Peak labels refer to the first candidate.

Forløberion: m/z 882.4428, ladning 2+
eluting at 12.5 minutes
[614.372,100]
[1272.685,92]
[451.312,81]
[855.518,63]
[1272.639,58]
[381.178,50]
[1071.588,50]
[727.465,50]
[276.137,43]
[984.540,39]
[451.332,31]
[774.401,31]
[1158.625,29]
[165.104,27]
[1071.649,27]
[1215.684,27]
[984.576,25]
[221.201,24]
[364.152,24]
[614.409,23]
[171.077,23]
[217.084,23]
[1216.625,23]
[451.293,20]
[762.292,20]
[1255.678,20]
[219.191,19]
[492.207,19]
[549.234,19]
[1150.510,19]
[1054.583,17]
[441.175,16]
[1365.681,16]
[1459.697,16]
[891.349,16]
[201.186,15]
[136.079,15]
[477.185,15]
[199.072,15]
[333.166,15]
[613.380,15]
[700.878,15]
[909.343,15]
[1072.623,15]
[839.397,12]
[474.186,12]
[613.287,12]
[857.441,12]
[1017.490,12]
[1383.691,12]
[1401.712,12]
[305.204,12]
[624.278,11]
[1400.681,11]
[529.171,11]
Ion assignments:
- 451.312: y(1)
- 614.372: y(2)
- 727.465: y(3)
- 855.518: y(4)
- 984.576: y(5)
- 1071.588: y(6)
- 1158.625: y(7)
- 1272.685: y(9)
- 700.878: y(10)++
- 774.401: y(11)++
- 217.084: b(2)
- 364.152: b(3)
- 492.207: b(4)
- 549.234: b(5)
- 909.343: b(9)
- 1150.510: b(11)
- 1054.583: y(6)-NH3
- 1383.691: y(10)-NH3
- 199.072: b(2)-H2O
- 762.292: b(8)-H2O
- 891.349: b(9)-H2O
Peptide matches:
* TDFQGGSSEQLYK[iTRAQ8plex] - 0.99
Mods: an iTRAQ 8-plex tag on K13 | Chemical formula: C70[13C]7H118N19[15N]O27 | Monoisotopic mass: 1762.8680 Da | Precursor mass error: +1.7 ppm | Matched intensity: 51%

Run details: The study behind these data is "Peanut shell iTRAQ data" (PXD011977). Organism(s): Arachis hypogaea. Sample details: run type: fraction series; material: shell; extract: high-pH reversed-phase peptide fraction; itraq channels: mixed treatment conditions. The digest was prepared with trypsin. Recorded on TripleTOF 5600.